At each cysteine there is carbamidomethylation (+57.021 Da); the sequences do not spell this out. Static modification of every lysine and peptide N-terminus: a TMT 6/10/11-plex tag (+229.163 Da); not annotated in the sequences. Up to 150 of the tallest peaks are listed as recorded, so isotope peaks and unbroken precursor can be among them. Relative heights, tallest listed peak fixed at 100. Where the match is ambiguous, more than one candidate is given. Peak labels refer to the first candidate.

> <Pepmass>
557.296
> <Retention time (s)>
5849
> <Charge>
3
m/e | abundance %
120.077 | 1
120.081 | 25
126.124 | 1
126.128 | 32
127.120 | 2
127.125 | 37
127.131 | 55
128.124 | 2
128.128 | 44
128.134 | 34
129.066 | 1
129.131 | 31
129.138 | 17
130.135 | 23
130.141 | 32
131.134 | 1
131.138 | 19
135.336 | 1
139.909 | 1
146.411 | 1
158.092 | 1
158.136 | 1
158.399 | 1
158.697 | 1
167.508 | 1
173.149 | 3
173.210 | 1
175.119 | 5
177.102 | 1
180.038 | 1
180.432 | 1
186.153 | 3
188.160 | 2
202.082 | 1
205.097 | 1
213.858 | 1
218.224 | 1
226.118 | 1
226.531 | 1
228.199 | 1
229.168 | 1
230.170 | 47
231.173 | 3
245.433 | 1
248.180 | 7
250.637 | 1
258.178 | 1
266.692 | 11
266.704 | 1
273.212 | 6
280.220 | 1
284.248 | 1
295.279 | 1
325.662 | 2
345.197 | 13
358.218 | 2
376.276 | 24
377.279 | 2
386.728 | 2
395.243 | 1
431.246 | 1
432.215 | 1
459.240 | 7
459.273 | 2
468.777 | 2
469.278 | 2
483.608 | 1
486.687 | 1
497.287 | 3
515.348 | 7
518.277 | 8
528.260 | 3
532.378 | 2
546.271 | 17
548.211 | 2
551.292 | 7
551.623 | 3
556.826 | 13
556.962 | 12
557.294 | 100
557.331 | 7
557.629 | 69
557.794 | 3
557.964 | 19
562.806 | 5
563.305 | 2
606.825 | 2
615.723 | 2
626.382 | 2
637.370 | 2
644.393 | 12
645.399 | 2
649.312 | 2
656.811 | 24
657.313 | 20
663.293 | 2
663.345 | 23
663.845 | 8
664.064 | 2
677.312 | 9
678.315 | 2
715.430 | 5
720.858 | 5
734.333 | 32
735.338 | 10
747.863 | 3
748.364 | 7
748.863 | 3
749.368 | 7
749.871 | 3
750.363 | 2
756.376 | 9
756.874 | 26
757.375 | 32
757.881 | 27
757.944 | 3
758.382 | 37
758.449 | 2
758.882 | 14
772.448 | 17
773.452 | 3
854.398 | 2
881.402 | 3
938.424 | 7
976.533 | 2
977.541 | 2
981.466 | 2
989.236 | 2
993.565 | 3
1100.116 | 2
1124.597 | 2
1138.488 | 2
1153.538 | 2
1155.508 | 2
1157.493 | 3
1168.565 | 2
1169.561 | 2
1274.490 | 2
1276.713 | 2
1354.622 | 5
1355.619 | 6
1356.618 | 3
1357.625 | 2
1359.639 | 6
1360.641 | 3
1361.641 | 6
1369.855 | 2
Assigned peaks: 557.294 is precursor³⁺; 557.629 is precursor³⁺ iso1; 127.131 is reporter ion; 230.170 is cleaved tag; 128.128 is reporter ion; 127.125 is reporter ion; 128.134 is reporter ion; 126.128 is reporter ion; 734.333 is b5; 130.141 is reporter ion; 129.131 is reporter ion; 120.081 is immonium F; 376.276 is y1; 130.135 is reporter ion; 663.345 is y10²⁺; 131.138 is reporter ion; 557.964 is precursor³⁺ iso2; 772.448 is y5-NH3; 129.138 is reporter ion; 546.271 is b3; 345.197 is b1; 644.393 is y3-NH3; 266.692 is y2²⁺; 735.338 is b5 iso1; 677.312 is b4; 663.845 is y10²⁺ iso1; 518.277 is a3; 551.292 is precursor-H2O³⁺; 515.348 is y2-NH3; 459.240 is b2; 938.424 is b7; 715.430 is y4-NH3; 562.806 is y8²⁺; 551.623 is precursor-H2O³⁺ iso1; 993.565 is y7; 497.287 is y7²⁺; 773.452 is y5-NH3 iso1; 528.260 is b3-H2O; 231.173 is cleaved tag iso1; 881.402 is b6; 976.533 is y7-NH3; 386.728 is y5-NH3²⁺; 377.279 is y1 iso1; 977.541 is y7-NH3 iso1; 468.777 is y6²⁺; 128.124 is reporter ion; 645.399 is y3-NH3 iso1; 358.218 is y4-NH3²⁺; 469.278 is y6²⁺ iso1; 678.315 is b4 iso1; 563.305 is y8²⁺ iso1; 127.120 is reporter ion; 532.378 is y2; 431.246 is a2; 395.243 is y5²⁺; 177.102 is GF-CO internal; 258.178 is y2-NH3²⁺; 202.082 is NS internal; 205.097 is GF internal; 126.124 is reporter ion; 131.134 is reporter ion; 129.066 is GA internal
Plausible peptides:
1) DNSMGFGAERK (0.99)
Modifications: only the fixed ones | Theoretical neutral mass: 1668.8659 Da | Explained intensity: 69% | Backbone bonds with an ion: 9 of 10 | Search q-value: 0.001 | Observed mass: 1668.866 Da

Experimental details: The sample material stems from Homo sapiens. Sample details: material: lung tissue; clinical group: never-smoker lung adenocarcinoma without EGFR or ALK alteration; extract: tryptic peptides, high-pH reversed-phase fraction, global proteome; fraction: 10. Protease: trypsin. Instrument used: Q Exactive. Fragmentation used: HCD.